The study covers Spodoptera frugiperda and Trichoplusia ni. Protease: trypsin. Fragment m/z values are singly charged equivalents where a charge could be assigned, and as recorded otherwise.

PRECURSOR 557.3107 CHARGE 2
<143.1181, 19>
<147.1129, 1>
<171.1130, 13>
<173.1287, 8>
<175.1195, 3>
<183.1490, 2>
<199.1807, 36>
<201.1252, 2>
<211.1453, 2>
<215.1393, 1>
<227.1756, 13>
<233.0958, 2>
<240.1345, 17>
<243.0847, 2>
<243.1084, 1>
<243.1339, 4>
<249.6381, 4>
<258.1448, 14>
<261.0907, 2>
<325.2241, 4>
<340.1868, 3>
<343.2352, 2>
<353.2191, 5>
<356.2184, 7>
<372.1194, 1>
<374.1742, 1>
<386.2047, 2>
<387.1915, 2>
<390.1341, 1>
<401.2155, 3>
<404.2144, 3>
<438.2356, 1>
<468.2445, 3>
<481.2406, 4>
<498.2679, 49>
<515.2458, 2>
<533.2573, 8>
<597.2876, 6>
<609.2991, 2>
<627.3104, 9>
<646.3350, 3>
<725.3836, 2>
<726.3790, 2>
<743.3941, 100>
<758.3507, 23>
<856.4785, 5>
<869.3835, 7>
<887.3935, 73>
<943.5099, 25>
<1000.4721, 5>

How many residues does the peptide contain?
10 amino acid residues.

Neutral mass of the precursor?
Mass (neutral) 1112.607 Da, computed as (m/z − 1.00728) × 2.

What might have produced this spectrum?
AVSIPIEQEK
Confidence: 99%

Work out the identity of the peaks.
143.1181  a2
147.1129  y1
171.1130  b2
173.1287  internal SI-CO
183.1490  internal IP-CO
201.1252  internal SI
211.1453  internal IP
215.1393  internal IE-CO
240.1345  b3-H2O
243.1339  internal IE
258.1448  b3
340.1868  internal PIE
353.2191  b4-H2O
386.2047  y3-H2O
387.1915  y3-NH3
404.2144  y3
468.2445  internal PIEQ
515.2458  y4-H2O
533.2573  y4
597.2876  internal PIEQE
646.3350  y5
725.3836  y6-H2O
743.3941  y6
856.4785  y7
943.5099  y8

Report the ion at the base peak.
m/z 743.3941 is y6: the last 6 residues (PIEQEK), charge 1+.

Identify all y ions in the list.
y1, y3, y4, y5, y6, y7 and y8.

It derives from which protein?
Polypeptide N-acetylgalactosaminyltransferase (LOC113507745, A0A7E5X012, Trichoplusia ni), residues 127 to 136.

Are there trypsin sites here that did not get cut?
No missed sites.